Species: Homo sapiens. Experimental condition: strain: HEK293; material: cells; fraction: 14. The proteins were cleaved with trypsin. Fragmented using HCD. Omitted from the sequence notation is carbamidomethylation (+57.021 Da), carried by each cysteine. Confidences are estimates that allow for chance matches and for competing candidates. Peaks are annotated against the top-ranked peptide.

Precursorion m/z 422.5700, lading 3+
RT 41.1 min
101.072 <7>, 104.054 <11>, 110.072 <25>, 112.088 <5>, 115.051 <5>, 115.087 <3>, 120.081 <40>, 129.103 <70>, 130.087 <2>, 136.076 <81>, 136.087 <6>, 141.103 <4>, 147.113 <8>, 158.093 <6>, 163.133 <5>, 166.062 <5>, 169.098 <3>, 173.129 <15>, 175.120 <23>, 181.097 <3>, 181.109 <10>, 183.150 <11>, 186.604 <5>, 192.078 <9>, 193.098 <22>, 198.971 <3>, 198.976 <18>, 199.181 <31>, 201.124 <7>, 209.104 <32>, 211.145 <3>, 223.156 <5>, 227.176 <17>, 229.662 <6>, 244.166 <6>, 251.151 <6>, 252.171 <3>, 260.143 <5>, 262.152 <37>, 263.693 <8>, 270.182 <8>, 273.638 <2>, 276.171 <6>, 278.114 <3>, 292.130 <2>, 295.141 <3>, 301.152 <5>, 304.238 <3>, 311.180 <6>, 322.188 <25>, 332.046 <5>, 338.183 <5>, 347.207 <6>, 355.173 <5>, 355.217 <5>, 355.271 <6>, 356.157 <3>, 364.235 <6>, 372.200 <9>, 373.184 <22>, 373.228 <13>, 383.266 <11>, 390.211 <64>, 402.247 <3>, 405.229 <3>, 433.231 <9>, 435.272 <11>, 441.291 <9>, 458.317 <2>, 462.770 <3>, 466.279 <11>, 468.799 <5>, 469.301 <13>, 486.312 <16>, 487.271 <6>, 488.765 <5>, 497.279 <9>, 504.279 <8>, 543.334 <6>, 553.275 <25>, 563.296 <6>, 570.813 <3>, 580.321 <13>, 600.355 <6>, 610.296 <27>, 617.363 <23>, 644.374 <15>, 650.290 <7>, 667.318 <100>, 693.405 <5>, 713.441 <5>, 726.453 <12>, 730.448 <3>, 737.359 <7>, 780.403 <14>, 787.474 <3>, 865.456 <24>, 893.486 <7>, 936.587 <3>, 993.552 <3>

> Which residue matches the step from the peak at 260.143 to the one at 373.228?
Subtraction gives 113.085, which matches the residue mass of leucine or isoleucine (L/I) (113.084).

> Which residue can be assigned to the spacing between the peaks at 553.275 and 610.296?
The spacing of 57.021 matches glycine (G), whose residue mass is 57.021.

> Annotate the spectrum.
mz,ion
175.120,y1 +R
262.152,y2 +S
390.211,y3 +Q
553.275,y4 +Y
610.296,y5 +G
667.318,y6 +G
780.403,y7 +L
893.486,y8 +L
260.143,b2 +MK
373.228,b3 +I
486.312,b4 +L
713.441,b7 +LGG
158.093,y1-NH3
372.200,y3-H2O
373.184,y3-NH3
186.604,y3-H2O²⁺
650.290,y6-NH3
355.217,b3-H2O
458.317,a4
278.114,int GGY
355.271,int KIL
101.072,immonium Q
104.054,immonium M
112.088,immonium R-NH3
136.076,immonium Y

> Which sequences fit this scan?
MKILLGGYQSR [very likely]

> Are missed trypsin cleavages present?
Yes: after K2 (1 in all).

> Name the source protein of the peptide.
Cell division cycle 5-like protein (CDC5L, Q99459), residues 717 to 727.

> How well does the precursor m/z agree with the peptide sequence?
Compared with the calculated m/z (422.5727), the error amounts to -6.3 ppm.

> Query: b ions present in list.
b2, b3, b4 and b7.